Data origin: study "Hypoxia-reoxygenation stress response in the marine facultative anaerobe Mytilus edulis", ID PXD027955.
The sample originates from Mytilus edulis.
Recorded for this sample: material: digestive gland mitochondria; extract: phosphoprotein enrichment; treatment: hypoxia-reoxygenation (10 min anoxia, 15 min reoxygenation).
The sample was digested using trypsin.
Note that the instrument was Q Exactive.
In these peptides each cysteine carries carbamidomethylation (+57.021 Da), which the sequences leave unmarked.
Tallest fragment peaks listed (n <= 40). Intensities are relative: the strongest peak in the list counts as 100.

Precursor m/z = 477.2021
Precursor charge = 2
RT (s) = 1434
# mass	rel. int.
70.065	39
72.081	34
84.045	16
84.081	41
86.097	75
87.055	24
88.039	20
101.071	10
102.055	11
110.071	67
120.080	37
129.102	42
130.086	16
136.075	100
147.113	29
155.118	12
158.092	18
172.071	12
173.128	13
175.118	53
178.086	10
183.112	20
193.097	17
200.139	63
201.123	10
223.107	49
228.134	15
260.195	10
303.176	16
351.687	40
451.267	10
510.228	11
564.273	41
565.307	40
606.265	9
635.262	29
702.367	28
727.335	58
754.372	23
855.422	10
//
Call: NGFSEEDR
Conf.: fairly high, 90%
Monoisotopic mass: 952.3886 Da; Mass error: +1.1 ppm; Backbone bonds with an ion: 3 of 7; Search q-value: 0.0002; Order not shown by the fragments: N1-G2, S4-D7
Peak annotations:
imm E-H2O	84.045
a1	87.055
imm D	88.039
imm E	102.055
imm F	120.080
y1-NH3	158.092
b2	172.071
y1	175.118
y5	635.262